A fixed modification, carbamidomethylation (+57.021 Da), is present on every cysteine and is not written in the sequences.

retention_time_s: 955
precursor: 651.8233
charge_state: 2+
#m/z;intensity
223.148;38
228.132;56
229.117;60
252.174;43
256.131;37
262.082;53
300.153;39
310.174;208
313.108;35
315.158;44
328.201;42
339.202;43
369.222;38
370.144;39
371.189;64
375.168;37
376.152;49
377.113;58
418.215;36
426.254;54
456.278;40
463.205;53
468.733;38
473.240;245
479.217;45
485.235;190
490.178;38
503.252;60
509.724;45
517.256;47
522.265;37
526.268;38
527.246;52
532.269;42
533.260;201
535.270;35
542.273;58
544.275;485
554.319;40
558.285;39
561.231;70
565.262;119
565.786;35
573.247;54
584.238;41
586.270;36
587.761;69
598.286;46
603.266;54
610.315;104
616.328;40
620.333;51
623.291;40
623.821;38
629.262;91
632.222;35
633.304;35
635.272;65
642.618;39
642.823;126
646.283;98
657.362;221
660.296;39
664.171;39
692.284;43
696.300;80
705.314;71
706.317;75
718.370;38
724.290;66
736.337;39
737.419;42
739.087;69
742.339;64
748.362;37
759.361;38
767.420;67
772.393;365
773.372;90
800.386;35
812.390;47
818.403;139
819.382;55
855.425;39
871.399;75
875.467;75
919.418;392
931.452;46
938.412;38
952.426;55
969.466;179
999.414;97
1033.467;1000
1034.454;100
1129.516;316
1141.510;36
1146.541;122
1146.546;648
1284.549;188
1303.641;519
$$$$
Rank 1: GVINM(ox)DLAYYK
Match probability: 0.99
Modifications: oxidation on M5
Monoisotopic mass: 1301.6326 Da
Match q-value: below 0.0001
Order not fixed by the main ion series: G1-V2, Y10-K11
Peak assignments:
310.174,y2+
473.240,y3+
544.275,y4+
657.362,y5+
772.393,y6+
919.418,y7+
1033.467,y8+
1146.546,y9+
646.283,b6+
759.361,b7+
526.268,y4-H2O+
527.246,y4-NH3+
855.425,y7-CH4SO+
969.466,y8-CH4SO+
1129.516,y9-NH3+
565.262,y9-NH3++
252.174,b3-H2O+
629.262,b6-NH3+
742.339,b7-NH3+
812.390,b8-H2O+
642.823,prec-H2O++
228.132,int IN
229.117,int DL
262.082,int NM(ox)
300.153,int DLA
375.168,int INM(ox)
376.152,int M(ox)DL
377.113,int NM(ox)D

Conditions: Sampled organism(s): Akkermansia muciniphila ATCC BAA-835. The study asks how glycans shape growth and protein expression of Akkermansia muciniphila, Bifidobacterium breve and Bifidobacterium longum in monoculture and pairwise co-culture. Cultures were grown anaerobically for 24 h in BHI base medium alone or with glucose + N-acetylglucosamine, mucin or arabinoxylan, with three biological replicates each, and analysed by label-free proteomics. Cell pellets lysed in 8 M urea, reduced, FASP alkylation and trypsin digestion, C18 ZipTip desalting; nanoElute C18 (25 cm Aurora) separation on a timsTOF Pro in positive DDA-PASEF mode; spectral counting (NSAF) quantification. The sample: strain: ATCC BAA-835; treatment: monoculture; medium: BHI base medium; material: cell pellet; time: 24 h. Digest: trypsin. The instrument was timsTOF Pro.